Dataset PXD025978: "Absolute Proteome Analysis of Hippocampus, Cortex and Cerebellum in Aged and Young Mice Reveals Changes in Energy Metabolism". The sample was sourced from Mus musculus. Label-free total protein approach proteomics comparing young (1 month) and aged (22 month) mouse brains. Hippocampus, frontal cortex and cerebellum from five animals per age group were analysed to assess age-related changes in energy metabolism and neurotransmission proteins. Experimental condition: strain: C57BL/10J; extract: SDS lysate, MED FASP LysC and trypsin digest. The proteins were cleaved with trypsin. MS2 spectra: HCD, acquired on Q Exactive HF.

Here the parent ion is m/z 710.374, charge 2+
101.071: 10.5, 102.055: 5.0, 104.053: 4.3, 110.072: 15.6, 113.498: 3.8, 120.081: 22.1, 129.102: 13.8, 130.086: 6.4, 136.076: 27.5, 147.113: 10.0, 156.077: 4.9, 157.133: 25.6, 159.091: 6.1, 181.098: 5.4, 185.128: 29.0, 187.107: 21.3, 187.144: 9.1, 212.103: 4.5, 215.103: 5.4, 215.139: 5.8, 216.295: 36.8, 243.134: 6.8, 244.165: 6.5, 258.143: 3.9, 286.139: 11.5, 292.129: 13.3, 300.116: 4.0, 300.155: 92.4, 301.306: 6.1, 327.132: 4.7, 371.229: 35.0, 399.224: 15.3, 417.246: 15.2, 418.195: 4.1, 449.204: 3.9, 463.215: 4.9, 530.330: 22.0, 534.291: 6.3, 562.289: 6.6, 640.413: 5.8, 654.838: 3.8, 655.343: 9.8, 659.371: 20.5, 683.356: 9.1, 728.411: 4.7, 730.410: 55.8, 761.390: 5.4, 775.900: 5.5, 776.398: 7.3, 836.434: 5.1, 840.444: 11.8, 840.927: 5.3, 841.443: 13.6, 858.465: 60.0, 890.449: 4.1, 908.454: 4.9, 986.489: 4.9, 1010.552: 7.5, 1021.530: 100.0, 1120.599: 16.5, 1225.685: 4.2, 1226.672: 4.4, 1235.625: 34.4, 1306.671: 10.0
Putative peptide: LADVYQAELREL
Reliability: 0.99
Alternative assignments: -
Modifications: none; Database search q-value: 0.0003; Organism: Mus musculus
Fragment matches:
  1021.53 y8
  300.16 b3
  858.47 y7
  730.41 y6
  371.23 a4
  1235.63 y10
  185.13 b2
  136.08 Y immonium
  157.13 a2
  530.33 y4
  187.11 internal DV-CO
  659.37 y5
  1120.60 y9
  399.22 b4
  417.25 y3
  841.44 y7-NH3
  292.13 internal YQ
  286.14 internal ADV
  101.07 Q immonium
  1306.67 y11
  243.13 y2-H2O
  562.29 b5
  534.29 a5
  215.10 internal DV
  761.39 b7
  102.06 E immonium
  986.49 b9-NH3
  449.20 internal ADVY